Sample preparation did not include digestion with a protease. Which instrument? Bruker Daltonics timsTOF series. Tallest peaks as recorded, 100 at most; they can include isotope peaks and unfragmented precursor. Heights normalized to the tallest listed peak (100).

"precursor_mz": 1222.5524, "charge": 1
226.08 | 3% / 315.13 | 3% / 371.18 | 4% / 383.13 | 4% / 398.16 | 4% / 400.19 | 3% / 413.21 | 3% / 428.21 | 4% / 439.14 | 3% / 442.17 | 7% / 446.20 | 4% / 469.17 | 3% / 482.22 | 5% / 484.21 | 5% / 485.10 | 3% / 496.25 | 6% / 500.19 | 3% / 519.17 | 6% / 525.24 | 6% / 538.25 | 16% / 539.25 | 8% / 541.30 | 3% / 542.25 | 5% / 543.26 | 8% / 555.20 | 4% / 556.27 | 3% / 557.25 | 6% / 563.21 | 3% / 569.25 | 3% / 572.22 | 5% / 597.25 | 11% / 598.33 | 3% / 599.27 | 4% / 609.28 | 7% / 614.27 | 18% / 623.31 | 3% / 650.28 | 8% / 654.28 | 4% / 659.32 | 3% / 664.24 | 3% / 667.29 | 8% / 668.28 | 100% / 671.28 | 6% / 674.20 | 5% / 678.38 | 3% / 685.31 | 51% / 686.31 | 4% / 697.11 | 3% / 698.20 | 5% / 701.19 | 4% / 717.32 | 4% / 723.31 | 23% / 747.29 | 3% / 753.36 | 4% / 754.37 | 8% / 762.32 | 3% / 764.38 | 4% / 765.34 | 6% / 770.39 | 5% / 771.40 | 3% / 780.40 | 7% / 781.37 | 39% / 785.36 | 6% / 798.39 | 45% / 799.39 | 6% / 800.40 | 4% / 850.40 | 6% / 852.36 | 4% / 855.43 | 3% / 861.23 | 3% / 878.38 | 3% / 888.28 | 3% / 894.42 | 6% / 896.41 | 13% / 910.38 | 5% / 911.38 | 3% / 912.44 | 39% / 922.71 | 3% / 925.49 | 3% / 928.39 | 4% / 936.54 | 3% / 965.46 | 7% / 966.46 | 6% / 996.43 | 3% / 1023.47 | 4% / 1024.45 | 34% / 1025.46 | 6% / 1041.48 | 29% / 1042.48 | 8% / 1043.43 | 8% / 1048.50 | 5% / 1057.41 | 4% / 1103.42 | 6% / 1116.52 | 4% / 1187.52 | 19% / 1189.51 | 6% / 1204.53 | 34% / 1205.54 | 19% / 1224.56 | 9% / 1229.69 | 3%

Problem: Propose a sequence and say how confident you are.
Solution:
  QEIENAINEY: 99%

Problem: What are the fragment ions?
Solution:
315.13  int(ENA)
371.18  b3
413.21  int(NAIN)
428.21  int(IENA)
538.25  y4
539.25  y4 isotope
597.25  b5-NH3
609.28  y5
614.27  b5
667.29  b6-H2O
668.28  b6-NH3
685.31  b6
686.31  b6 isotope
723.31  y6
770.39  a7
771.40  a7 isotope
780.40  b7-H2O
781.37  b7-NH3
798.39  b7
799.39  b7 isotope
800.40  b7 2nd isotope
852.36  y7
894.42  b8-H2O
912.44  b8
965.46  y8
966.46  y8 isotope
1023.47  b9-H2O
1024.45  b9-NH3
1025.46  b9-NH3 isotope
1041.48  b9
1042.48  b9 isotope
1204.53  prec-H2O
1205.54  prec-H2O isotope